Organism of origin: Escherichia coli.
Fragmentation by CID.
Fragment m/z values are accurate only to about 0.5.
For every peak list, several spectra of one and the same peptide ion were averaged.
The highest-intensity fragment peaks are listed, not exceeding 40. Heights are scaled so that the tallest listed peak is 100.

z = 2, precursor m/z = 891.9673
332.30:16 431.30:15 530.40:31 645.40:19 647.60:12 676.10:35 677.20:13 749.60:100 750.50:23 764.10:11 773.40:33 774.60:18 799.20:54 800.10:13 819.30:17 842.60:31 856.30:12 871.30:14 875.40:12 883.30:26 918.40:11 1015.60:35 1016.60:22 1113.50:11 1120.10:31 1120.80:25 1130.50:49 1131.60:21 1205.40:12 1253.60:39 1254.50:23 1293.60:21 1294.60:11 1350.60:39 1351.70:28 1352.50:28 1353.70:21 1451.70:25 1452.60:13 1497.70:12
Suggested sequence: VSVFGYDLEKDVVNAK, probability 99%
Protein's organism: Escherichia coli
Order taken from the database: L8-E9, N14-K16
Ions assigned:
- 749.60: y13(2+)
- 799.20: y14(2+)
- 1130.50: y10
- 1350.60: y12
- 1253.60: b11
- 1015.60: y9
- 676.10: y12(2+)
- 773.40: y7
- 530.40: y5
- 842.60: y15(2+)
- 1351.70: y12+i
- 1451.70: b13
- 1254.50: b11+i
- 1016.60: y9+i
- 1131.60: y10+i
- 1293.60: y11
- 645.40: y6
- 774.60: y7+i
- 332.30: y3
- 431.30: y4
- 1452.60: b13+i
- 647.60: y11(2+)
- 1497.70: y13
- 1294.60: y11+i
- 1113.50: y10-NH3